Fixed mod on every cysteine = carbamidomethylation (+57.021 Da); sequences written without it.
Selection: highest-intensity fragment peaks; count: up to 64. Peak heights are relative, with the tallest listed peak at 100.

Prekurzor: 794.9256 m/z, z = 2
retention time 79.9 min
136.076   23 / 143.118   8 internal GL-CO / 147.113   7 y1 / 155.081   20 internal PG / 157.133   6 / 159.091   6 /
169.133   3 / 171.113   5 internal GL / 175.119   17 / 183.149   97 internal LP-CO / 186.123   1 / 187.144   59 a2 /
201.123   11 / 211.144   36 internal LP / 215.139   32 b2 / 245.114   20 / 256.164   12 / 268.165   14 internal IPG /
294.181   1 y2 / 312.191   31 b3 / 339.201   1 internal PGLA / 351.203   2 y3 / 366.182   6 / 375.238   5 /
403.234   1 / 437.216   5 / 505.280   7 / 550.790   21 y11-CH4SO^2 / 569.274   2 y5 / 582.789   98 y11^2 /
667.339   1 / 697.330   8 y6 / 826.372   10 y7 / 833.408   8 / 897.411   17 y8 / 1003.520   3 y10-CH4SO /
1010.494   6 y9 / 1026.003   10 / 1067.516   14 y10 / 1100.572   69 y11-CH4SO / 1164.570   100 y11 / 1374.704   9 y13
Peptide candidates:
- TLPIPGLAEQAM[Oxidation]GFK (prob. 99%)
Modified residues: oxidation on M12
Calculated monoisotopic mass: 1587.8331 Da
Share of listed intensity explained: 82%
Order taken from the database: T1-L2, A11-M12

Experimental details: enzyme=trypsin. Tandem mass spectra were obtained on Q Exactive.